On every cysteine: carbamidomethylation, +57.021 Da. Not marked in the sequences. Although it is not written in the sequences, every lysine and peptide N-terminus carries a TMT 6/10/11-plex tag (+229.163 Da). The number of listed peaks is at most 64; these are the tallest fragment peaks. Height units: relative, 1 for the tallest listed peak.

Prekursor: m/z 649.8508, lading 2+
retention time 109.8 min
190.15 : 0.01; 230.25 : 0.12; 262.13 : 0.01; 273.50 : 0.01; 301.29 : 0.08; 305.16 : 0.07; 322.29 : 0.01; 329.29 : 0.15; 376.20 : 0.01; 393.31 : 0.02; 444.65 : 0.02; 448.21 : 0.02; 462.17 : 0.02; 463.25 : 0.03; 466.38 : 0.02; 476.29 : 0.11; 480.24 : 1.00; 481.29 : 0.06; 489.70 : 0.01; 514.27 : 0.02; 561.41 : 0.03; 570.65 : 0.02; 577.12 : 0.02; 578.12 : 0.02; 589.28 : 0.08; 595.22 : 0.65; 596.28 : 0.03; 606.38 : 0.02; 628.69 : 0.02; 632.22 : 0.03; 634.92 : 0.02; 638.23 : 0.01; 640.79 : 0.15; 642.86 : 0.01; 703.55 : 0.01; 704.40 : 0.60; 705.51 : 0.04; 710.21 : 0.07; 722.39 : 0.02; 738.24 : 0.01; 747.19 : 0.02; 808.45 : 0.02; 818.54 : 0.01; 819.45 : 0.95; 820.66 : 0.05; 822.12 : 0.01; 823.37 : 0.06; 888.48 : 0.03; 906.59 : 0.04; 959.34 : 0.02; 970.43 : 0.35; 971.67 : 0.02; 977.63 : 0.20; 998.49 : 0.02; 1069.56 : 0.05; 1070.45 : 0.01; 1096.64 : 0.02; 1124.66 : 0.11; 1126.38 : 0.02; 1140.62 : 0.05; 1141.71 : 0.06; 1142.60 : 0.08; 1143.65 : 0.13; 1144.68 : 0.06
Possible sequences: {"VFIDDSAFR": 0.99}
Chemical formula: C57[13C]4H92N13[15N]O17
Precursor error: +0.1 ppm
Share of listed intensity explained: 81%
Bonds covered: 8 of 8
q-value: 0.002
Source protein: RING-type domain-containing protein (PAPYR_6404, A0ABQ8UFE7)
Residues: 38-46
Taxon: Paratrimastix pyriformis
Measured neutral mass: 1297.687 Da
Cleavage: one end was not made by the enzyme
Residues the ladder does not order: none
Marked peaks:
190.15 : 0.01 (n/a); 230.25 : 0.12 (n/a); 262.13 : 0.01 (n/a); 273.50 : 0.01 (n/a); 301.29 : 0.08 (a(1)); 305.16 : 0.07 (y(2)-NH3); 322.29 : 0.01 (n/a); 329.29 : 0.15 (b(1)); 376.20 : 0.01 (n/a); 393.31 : 0.02 (n/a); 444.65 : 0.02 (n/a); 448.21 : 0.02 (a(2)); 462.17 : 0.02 (n/a); 463.25 : 0.03 (y(4)-NH3); 466.38 : 0.02 (n/a); 476.29 : 0.11 (b(2)); 480.24 : 1.00 (y(4)); 481.29 : 0.06 (y(4) iso1); 489.70 : 0.01 (n/a); 514.27 : 0.02 (n/a); 561.41 : 0.03 (a(3)); 570.65 : 0.02 (n/a); 577.12 : 0.02 (n/a); 578.12 : 0.02 (n/a); 589.28 : 0.08 (b(3)); 595.22 : 0.65 (y(5)); 596.28 : 0.03 (y(5) iso1); 606.38 : 0.02 (n/a); 628.69 : 0.02 (n/a); 632.22 : 0.03 (n/a); 634.92 : 0.02 (n/a); 638.23 : 0.01 (n/a); 640.79 : 0.15 (parent-H2O(2+)); 642.86 : 0.01 (n/a); 703.55 : 0.01 (n/a); 704.40 : 0.60 (b(4)); 705.51 : 0.04 (b(4) iso1); 710.21 : 0.07 (y(6)); 722.39 : 0.02 (n/a); 738.24 : 0.01 (n/a); 747.19 : 0.02 (n/a); 808.45 : 0.02 (n/a); 818.54 : 0.01 (n/a); 819.45 : 0.95 (b(5)); 820.66 : 0.05 (n/a); 822.12 : 0.01 (n/a); 823.37 : 0.06 (y(7)); 888.48 : 0.03 (b(6)-H2O); 906.59 : 0.04 (b(6)); 959.34 : 0.02 (n/a); 970.43 : 0.35 (y(8)); 971.67 : 0.02 (n/a); 977.63 : 0.20 (b(7)); 998.49 : 0.02 (n/a); 1069.56 : 0.05 (n/a); 1070.45 : 0.01 (n/a); 1096.64 : 0.02 (n/a); 1124.66 : 0.11 (b(8)); 1126.38 : 0.02 (n/a); 1140.62 : 0.05 (n/a); 1141.71 : 0.06 (n/a); 1142.60 : 0.08 (n/a); 1143.65 : 0.13 (n/a); 1144.68 : 0.06 (n/a)

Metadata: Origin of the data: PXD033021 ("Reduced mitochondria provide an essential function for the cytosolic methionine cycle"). Sampled organism(s): Paratrimastix pyriformis. Experimental condition: material: cells; tmt channels: differential centrifugation subcellular fractions (LOPIT). Digest: trypsin. Data were collected with CID fragmentation on Orbitrap Fusion. Expect fragment mass errors of up to 0.5 m/z.